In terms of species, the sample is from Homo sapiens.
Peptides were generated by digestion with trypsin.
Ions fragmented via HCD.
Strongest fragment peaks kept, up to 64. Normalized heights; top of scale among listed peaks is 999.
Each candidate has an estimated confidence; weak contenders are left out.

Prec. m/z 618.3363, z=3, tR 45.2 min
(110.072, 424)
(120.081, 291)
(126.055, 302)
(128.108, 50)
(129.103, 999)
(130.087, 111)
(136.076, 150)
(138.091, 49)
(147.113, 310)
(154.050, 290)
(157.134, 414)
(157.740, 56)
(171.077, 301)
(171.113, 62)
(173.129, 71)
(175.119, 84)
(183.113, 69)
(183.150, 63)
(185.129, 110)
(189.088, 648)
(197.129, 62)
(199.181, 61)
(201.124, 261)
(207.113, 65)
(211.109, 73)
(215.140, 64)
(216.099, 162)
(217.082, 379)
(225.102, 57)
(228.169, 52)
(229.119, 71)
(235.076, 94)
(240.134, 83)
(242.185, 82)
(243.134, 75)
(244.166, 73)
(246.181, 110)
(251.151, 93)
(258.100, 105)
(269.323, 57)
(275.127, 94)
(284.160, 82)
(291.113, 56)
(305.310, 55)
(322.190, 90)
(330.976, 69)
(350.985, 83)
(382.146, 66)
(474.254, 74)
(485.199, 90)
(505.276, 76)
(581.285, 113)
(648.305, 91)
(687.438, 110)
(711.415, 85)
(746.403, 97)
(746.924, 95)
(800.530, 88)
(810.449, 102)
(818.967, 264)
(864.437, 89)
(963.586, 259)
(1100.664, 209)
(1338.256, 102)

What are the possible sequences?
SENTAIHHYLEALKVK
Match probability: 0.99

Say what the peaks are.
110.072 = Imm-H, 129.103 = y1-H2O, 130.087 = y1-NH3, 136.076 = Imm-Y, 147.113 = y1, 189.088 = a2, 217.082 = b2, 228.169 = y2-H2O, 246.181 = y2, 322.190 = int. AIH, 485.199 = b5-H2O, 648.305 = b11++, 687.438 = y6, 711.415 = y12++, 800.530 = y7, 810.449 = y14-NH3++, 818.967 = y14++, 963.586 = y8, 1100.664 = y9

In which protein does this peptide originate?
Interferon-induced protein with tetratricopeptide repeats 5 (IFIT5, Q13325), residues 392 to 407.